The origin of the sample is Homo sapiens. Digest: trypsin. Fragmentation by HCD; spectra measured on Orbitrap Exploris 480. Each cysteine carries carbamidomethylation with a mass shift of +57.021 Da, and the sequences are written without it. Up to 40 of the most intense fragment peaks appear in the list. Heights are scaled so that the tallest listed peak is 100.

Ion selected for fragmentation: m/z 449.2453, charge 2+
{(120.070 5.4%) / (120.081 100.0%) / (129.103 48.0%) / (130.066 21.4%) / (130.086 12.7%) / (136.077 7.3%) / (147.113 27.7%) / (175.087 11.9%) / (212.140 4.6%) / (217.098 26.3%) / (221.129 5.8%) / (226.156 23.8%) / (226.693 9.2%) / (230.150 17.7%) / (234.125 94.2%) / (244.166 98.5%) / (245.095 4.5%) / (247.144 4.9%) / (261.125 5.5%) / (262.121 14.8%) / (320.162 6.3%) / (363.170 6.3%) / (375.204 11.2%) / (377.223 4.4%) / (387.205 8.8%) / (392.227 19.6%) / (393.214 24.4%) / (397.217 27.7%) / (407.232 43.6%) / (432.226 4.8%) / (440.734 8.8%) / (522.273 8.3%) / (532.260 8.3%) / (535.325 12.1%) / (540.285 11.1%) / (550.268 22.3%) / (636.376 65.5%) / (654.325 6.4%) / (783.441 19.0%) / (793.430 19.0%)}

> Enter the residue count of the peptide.
7 residues.

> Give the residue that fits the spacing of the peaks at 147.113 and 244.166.
The residue mass of proline (P) is 97.053, which matches the gap of 97.053.

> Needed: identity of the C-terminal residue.
Lysine, symbol K.

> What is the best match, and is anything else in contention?
- NFTKYPK (confidence 0.99)

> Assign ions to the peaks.
120.081 immonium F
129.103 y1-18
130.086 y1-17
136.077 immonium Y
147.113 y1
212.140 TK-18 internal
226.156 y2-18
230.150 TK internal
234.125 a2
244.166 y2
245.095 b2-17
261.125 YP internal
262.121 b2
363.170 b3
375.204 TKY-18 internal
377.223 FTK internal
392.227 y6(2+)
393.214 TKY internal
407.232 y3
440.734 prec-17(2+)
535.325 y4
540.285 FTKY internal
636.376 y5
654.325 b5
783.441 y6

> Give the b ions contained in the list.
b2, b3 and b5.

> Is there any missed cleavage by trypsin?
1: after K4.